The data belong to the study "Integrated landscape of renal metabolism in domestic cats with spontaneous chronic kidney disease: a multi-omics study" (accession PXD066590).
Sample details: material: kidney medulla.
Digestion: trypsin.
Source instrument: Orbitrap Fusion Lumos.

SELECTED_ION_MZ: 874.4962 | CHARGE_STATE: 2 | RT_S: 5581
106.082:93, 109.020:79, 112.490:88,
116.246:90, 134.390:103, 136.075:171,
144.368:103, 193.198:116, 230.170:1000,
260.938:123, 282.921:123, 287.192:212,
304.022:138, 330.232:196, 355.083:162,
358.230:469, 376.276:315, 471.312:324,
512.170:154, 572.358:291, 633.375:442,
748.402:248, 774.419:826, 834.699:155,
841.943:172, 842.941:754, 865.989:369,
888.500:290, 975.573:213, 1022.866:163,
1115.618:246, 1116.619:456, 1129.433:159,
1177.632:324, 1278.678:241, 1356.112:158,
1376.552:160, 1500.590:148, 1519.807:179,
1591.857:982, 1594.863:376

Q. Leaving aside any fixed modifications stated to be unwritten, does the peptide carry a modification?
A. Yes, modified as follows: a TMT 6/10/11-plex tag on the N-terminus and a TMT 6/10/11-plex tag on K12.

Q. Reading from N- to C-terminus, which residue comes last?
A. Lysine, K.

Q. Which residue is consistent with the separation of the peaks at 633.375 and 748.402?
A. The residue mass of aspartate (D) is 115.027, which matches the gap of 115.027.

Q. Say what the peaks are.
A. {"y_1 +K[TMT6plex]": 376.276, "y_3 +EQ": 633.375, "y_4 +D": 748.402, "b_1 +[TMT6plex]-G": 287.192, "b_2 +A": 358.230, "b_3 +L": 471.312, "b_4 +T": 572.358, "b_6 +SD": 774.419, "b_9 +IID": 1115.618, "a_2": 330.232, "parent-NH3++": 865.989, "whole tag": 230.170}

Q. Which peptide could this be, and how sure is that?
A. [TMT6plex]-GALTSDIIDEQK[TMT6plex]
Probability: 99%
Other candidates: n/a

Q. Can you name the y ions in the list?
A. y1, y3 and y4.